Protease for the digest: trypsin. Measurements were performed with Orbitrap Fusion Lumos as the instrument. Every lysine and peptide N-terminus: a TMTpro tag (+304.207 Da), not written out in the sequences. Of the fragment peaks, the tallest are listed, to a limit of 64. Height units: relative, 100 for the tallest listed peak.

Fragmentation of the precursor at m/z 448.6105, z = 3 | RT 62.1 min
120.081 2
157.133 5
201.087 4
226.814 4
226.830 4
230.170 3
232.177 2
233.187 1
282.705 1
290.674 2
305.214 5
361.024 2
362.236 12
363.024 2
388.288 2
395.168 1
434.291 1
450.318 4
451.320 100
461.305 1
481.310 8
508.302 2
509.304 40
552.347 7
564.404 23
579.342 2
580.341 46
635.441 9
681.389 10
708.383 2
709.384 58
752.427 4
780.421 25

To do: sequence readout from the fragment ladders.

Neutral mass 1342.810 Da (precursor m/z 448.6105, 3+).

y ladder, read from the C-terminal end, beginning with water plus a proton (19.018):
y1 451.320: +432.302 = K(+304.21)
y2 564.404: +113.084 = L/I
y3 635.441: +71.037 = A
Step from the final y ion to the whole peptide (MH+): 708.38 = an unassigned stretch

Start at 1.007 (a proton) and follow the b series from the N-terminus:
b1 362.236: +361.229 = G with the terminal +304.21
b2 509.304: +147.068 = F
b3 580.341: +71.037 = A
b4 709.384: +129.043 = E
b5 780.421: +71.037 = A
Subtracting water and the last b ion from MH+: 545.39 = tentatively K(+304.21) + L/I, order unknown

It matches GFAEAIK, which is 1342.811 Da by calculation. Caveat: nothing in these steps tells L from I.

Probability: 0.99
Peak identities:
451.32  y1
709.38  b4
580.34  b3
509.30  b2
780.42  b5
564.40  y2
362.24  b1
681.39  a4
635.44  y3
481.31  a2
552.35  a3
305.21  intact tag
201.09  internal AE
752.43  a5
120.08  F immonium
434.29  y1-NH3
282.71  y2++